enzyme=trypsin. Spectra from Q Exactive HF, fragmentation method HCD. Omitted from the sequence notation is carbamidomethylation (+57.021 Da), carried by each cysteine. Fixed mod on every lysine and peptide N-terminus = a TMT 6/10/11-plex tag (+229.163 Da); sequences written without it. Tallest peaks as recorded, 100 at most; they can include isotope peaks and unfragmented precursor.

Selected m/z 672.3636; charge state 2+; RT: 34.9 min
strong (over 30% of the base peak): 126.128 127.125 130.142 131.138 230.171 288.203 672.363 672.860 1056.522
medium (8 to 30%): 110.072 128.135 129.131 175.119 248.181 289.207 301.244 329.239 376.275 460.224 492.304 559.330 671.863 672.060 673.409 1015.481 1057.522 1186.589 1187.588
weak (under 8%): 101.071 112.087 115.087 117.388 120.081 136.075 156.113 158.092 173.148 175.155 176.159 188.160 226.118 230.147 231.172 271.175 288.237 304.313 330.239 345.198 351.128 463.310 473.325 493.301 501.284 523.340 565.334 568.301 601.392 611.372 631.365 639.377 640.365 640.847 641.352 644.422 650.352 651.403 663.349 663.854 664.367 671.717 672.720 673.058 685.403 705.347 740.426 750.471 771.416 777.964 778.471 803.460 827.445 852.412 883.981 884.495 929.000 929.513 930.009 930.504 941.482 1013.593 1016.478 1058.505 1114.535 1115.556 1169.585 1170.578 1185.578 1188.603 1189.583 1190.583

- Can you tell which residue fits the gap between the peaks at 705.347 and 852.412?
  The difference is 147.065, which corresponds to phenylalanine (F), residue mass 147.068.

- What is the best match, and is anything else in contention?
  VYFTSNDIR 0.99

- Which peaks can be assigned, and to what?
  175.119 -> y_1, 288.203 -> y_2, 705.347 -> y_6, 852.412 -> y_7, 1015.481 -> y_8, 329.239 -> b_1, 492.304 -> b_2, 639.377 -> b_3, 740.426 -> b_4, 827.445 -> b_5, 941.482 -> b_6, 1056.522 -> b_7, 1169.585 -> b_8, 158.092 -> y_1-NH3, 271.175 -> y_2-NH3, 301.244 -> a_1, 611.372 -> a_3, 663.349 -> precursor-H2O 2+, 672.363 -> precursor 2+, 112.087 -> imm. R-NH3, 120.081 -> imm. F, 136.075 -> imm. Y, 230.171 -> intact tag, 126.128 -> tag reporter, 127.125 -> tag reporter, 128.135 -> tag reporter, 129.131 -> tag reporter, 130.142 -> tag reporter, 131.138 -> tag reporter, 231.172 -> intact tag M+1, 289.207 -> y_2 M+1, 663.854 -> precursor-H2O 2+ M+1, 672.860 -> precursor 2+ M+1, 1016.478 -> y_8 M+1, 1057.522 -> b_7 M+1, 1170.578 -> b_8 M+1